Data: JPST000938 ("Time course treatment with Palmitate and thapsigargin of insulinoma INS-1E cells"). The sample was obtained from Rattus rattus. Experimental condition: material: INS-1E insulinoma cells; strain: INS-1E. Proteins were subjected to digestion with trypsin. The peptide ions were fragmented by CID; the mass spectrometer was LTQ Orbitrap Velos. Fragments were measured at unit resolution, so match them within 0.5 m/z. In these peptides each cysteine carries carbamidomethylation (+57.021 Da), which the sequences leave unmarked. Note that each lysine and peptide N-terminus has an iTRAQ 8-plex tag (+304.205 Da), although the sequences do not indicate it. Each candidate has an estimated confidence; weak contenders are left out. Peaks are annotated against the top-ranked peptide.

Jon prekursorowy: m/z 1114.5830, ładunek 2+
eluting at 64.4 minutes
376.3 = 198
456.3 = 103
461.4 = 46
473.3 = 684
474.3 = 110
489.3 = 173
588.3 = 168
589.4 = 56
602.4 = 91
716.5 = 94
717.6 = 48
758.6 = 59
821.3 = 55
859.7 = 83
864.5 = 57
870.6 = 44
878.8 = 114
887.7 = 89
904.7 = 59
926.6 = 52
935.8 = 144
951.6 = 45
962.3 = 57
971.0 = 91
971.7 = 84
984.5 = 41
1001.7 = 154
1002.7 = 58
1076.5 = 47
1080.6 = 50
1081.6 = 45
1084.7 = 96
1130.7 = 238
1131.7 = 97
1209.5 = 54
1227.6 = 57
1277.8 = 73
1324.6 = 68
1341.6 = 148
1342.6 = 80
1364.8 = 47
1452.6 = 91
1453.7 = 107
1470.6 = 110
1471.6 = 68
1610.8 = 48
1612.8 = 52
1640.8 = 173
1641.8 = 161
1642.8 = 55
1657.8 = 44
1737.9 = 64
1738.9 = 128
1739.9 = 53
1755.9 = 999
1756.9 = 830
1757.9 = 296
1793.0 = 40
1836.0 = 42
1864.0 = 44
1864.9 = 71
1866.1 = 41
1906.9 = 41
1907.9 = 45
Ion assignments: 473.3 y4, 588.3 y5 +D, 864.5 y7 +FE, 951.6 y8 +S, 1227.6 y10 +EF, 1341.6 y11 +N, 1470.6 y12 +E, 376.3 b1 +A, 489.3 b2 +I, 602.4 b3 +I, 758.6 b4 +R, 887.7 b5 +E, 1001.7 b6 +N, 1130.7 b7 +E, 1277.8 b8 +F, 1364.8 b9 +S, 1640.8 b11 +FE, 1755.9 b12 +D, 971.0 b14^2 +NA, 456.3 y4-NH3, 1080.6 y9-H2O, 1209.5 y10-H2O, 1324.6 y11-NH3, 1452.6 y12-H2O, 1453.7 y12-NH3, 1836.0 y15-NH3, 870.6 b5-NH3, 984.5 b6-NH3, 1737.9 b12-H2O, 1738.9 b12-NH3, 461.4 a2, 859.7 a5, 1612.8 a11, 474.3 y4 M+1, 589.4 y5 M+1, 1002.7 b6 M+1, 1131.7 b7 M+1, 1342.6 y11 M+1, 1471.6 y12 M+1, 1641.8 b11 M+1, 1756.9 b12 M+1
What it could be:
  AIIRENEFSFEDNAIR | firm, 99%
Mods: only the fixed ones
Chemical formula: C91[13C]7H154N27[15N]O31
Precursor mass error: -1.1 ppm
Cleavages seen: 12 of 15
Observed mass: 2227.151 Da
Order not fixed by the main ion series: F10-E11, N13-A14, I15-R16